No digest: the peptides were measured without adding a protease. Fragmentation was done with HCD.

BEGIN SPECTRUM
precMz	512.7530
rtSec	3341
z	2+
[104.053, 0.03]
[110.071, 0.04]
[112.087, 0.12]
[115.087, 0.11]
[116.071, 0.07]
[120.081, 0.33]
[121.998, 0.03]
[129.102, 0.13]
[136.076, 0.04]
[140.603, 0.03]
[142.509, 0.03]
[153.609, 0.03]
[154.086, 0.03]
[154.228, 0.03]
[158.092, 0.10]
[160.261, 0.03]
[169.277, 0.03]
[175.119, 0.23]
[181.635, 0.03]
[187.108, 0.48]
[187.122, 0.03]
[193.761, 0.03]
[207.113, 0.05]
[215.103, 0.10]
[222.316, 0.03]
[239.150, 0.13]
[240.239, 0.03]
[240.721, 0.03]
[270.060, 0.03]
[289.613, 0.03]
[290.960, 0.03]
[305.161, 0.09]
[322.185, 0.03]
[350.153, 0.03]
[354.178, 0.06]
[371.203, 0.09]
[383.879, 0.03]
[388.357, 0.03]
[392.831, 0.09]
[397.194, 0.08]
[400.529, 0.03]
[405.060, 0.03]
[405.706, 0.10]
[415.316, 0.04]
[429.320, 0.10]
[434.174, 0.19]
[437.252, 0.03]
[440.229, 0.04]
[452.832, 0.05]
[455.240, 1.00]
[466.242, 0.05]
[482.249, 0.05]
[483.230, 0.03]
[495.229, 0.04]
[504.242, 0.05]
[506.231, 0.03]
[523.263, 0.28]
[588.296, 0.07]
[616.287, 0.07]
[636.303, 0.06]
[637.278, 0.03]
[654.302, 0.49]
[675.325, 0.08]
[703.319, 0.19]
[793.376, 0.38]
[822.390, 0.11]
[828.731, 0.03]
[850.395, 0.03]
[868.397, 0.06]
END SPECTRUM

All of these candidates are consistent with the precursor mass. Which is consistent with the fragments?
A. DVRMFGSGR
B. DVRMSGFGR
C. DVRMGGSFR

Option C: DVRMGGSFR. Per candidate, the matched b and y ions number 10 for A, 10 for B and 12 for C.

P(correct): 99%
Fragment annotation: y1+ = 175.12 | y2+ = 322.19 | y4+ = 466.24 | y5+ = 523.26 | y6+ = 654.30 | y7++ = 405.71 | y8++ = 455.24 | b2+ = 215.10 | b3+ = 371.20 | b6+ = 616.29 | b7+ = 703.32 | b8+ = 850.40 | y1-NH3+ = 158.09 | y2-NH3+ = 305.16 | y5-NH3+ = 506.23 | y6-NH3+ = 637.28 | y7-NH3+ = 793.38 | y7-NH3++ = 397.19 | b3-NH3+ = 354.18 | a2+ = 187.11 | a6+ = 588.30 | a7+ = 675.33 | a8+ = 822.39 | parent-NH3++ = 504.24 | imm M = 104.05 | imm R-NH3 = 112.09 | imm F = 120.08